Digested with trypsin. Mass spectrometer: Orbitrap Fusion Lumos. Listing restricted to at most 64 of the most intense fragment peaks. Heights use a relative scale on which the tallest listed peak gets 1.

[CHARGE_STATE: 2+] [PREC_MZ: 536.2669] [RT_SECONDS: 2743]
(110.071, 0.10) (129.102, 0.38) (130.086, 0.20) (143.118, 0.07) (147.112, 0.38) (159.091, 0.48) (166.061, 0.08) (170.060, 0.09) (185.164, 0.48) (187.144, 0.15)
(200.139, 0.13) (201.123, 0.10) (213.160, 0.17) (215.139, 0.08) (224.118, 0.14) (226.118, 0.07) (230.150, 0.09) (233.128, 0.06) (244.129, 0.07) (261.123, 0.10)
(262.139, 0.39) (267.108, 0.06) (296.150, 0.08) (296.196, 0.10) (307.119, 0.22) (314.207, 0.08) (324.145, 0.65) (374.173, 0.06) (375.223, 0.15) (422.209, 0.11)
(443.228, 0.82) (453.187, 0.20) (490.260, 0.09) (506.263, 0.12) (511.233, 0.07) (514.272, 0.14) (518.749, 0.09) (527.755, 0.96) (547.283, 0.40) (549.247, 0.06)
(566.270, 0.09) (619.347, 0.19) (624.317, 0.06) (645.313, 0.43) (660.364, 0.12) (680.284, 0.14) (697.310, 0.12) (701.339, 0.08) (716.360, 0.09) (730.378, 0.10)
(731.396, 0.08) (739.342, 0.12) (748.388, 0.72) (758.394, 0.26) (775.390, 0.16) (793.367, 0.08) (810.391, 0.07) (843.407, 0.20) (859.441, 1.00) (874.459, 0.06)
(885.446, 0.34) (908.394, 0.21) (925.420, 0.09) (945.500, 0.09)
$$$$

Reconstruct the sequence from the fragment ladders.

Charge 2+ and m/z 536.2669 put the neutral mass of the precursor at 1070.519 Da.

y series, read from the C-terminus, starting from water plus a proton (19.018):
y1 147.112: +128.094 = K
y2 262.139: +115.027 = D
y3 375.223: +113.084 = L/I
y4 506.263: +131.040 = M
y5 619.347: +113.084 = L/I
y6 748.388: +129.041 = E
y7 885.446: +137.058 = H
Between the last y ion and the whole peptide (MH+): 186.08 = W

b ladder, starting at 1.007 for a proton, read from the N-terminus:
b2 324.145: +323.138 = a gap, perhaps H + W
b3 453.187: +129.042 = E
b4 566.270: +113.083 = L/I
b5 697.310: +131.040 = M
b6 810.391: +113.081 = L/I
b7 925.420: +115.029 = D
Gap from the last b ion to MH+ - H2O: 128.10 = K

Matched to WHELMLDK, 1070.522 Da calc. These steps cannot tell L from I.

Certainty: secure, 99%
Assigned peaks:
110.071 imm H
129.102 y1-H2O
130.086 y1-NH3
147.112 y1
159.091 imm W
244.129 y2-H2O
262.139 y2
267.108 HE internal
296.150 a2
324.145 b2
374.173 ELM internal
375.223 y3
443.228 y7(2+)
453.187 b3
506.263 y4
511.233 HELM internal
527.755 prec-NH3(2+)
566.270 b4
619.347 y5
697.310 b5
730.378 y6-H2O
748.388 y6
810.391 b6
885.446 y7
925.420 b7
Further peaks fit a co-eluting peptide: TKPYIQVDIGGGQTK (3+), giving b2 230.150, y5 490.260, y6 547.283, y7 660.364, y8 775.390, y9 874.459, b8 945.500